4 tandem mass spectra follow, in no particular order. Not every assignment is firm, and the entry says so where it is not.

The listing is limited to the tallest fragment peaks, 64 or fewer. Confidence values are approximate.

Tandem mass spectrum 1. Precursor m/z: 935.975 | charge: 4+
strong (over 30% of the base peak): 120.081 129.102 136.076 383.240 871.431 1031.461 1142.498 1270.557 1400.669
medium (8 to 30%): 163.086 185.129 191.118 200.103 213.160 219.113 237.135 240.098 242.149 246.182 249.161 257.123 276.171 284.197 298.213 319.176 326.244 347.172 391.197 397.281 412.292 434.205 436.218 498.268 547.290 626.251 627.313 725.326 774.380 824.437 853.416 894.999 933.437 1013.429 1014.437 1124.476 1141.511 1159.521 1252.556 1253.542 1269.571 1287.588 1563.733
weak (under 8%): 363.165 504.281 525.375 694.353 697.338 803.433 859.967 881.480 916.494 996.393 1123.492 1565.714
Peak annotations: 871.431 [y7] | 120.081 [immonium F] | 129.102 [y1-H2O] | 136.076 [immonium Y] | 1031.461 [y8] | 1270.557 [y10-NH3] | 1142.498 [y9-NH3] | 1400.669 [y11] | 383.240 [y3] | 1159.521 [y9] | 219.113 [internal-AF] | 1287.588 [y10] | 276.171 [internal-FK] | 1563.733 [y12] | 498.268 [y4] | 725.326 [internal-PFEDHV] | 200.103 [internal-AQ] | 1141.511 [y9-H2O] | 547.290 [b4] | 1014.437 [y8-NH3] | 434.205 [b3] | 191.118 [internal-AF-CO] | 163.086 [a1] | 347.172 [internal-FAQ] | 213.160 [internal-LV] | 185.129 [internal-AL] | 242.149 [internal-LQ] | 1269.571 [y10-H2O] | 257.123 [internal-QQ] | 627.313 [y5] | 774.380 [y6] | 246.182 [y2] | 412.292 [internal-KALV] | 853.416 [y7-H2O] | 284.197 [internal-ALV] | 824.437 [b14^2+] | 397.281 [internal-ALVL] | 436.218 [y7^2+] | 319.176 [b2] | 326.244 [internal-LVL] | 298.213 [internal-LIA] | 237.135 [internal-HV] | 916.494 [b16^2+] | 363.165 [internal-AQY] | 1123.492 [b9]
Candidate: (carb)-FKDLGEENFKALVLIAFAQYLQQC(cam)PFEDHVK 55%; or FK(carb)DLGEENFKALVLIAFAQYLQQC(cam)PFEDHVK 10%; or FKDLGEENFK(carb)ALVLIAFAQYLQQC(cam)PFEDHVK 10%
Precursor neutral mass: 3739.871 Da

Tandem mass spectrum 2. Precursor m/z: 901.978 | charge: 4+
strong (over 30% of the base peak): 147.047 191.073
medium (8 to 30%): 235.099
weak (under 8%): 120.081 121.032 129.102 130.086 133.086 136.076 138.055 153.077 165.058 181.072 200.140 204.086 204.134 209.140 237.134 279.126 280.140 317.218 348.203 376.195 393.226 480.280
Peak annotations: 280.140 [b2] | 181.072 [b1] | 129.102 [y1-H2O] | 204.134 [y2] | 136.076 [immonium Y] | 153.077 [a1] | 393.226 [b3] | 317.218 [y3] | 130.086 [y1-NH3] | 480.280 [y4]
Candidate: (carb)-HVIILMTDGLHNMGGDPITVIDEIRDLLYIGK 35%
Precursor neutral mass: 3603.883 Da

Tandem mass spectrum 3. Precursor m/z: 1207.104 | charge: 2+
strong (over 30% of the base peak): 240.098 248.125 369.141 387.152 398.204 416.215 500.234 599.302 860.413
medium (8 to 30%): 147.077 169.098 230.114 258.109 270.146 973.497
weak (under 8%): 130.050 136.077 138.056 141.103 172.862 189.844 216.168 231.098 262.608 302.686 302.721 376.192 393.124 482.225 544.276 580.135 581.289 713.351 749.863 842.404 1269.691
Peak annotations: 416.215 [y4] | 500.234 [b5] | 860.413 [b8] | 387.152 [b4] | 599.302 [b6] | 369.141 [b4-H2O] | 248.125 [y2] | 398.204 [y4-H2O] | 240.098 [b3-H2O] | 270.146 [internal-PAT] | 169.098 [internal-PA] | 147.077 [y1] | 258.109 [b3] | 230.114 [a3] | 973.497 [b9] | 130.050 [y1-NH3] | 482.225 [b5-H2O] | 713.351 [b7] | 141.103 [internal-PA-CO] | 544.276 [y5] | 842.404 [b8-H2O] | 231.098 [y2-NH3] | 581.289 [b6-H2O] | 136.077 [immonium Y]
Candidate: (fo)-AGTELVNFLSYFVELGTQPATQ 90%
Calculated monoisotopic mass: 2412.1849 Da
Explained intensity: 93%
Precursor neutral mass: 2412.193 Da

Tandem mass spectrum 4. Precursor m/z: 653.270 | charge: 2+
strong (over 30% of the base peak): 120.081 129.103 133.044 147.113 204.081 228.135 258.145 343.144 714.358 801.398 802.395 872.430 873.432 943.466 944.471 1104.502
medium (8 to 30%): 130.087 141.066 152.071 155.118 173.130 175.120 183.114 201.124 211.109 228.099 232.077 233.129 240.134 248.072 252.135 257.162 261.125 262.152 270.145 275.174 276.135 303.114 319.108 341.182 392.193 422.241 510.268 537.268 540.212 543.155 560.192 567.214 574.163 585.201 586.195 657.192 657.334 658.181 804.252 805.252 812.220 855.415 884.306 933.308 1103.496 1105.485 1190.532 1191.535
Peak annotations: 120.081 [immonium F] | 147.113 [y1] | 129.103 [y1-H2O] | 228.135 [b2] | 258.145 [y2-NH3] | 130.087 [y1-NH3] | 211.109 [b2-NH3] | 257.162 [y2-H2O] | 422.241 [y3] | 275.174 [y2] | 884.306 [b7] | 537.268 [y4]
Candidate: VQPYLDDFQK with an iron(III) ion in place of three protons (+52.911 Da); the site is not settled 90%
Precursor neutral mass: 1304.525 Da

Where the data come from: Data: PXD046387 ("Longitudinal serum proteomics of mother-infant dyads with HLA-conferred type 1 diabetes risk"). The material is from Homo sapiens. The proteins underwent trypsin digestion. Fragmentation: HCD; instrument: Q Exactive HF.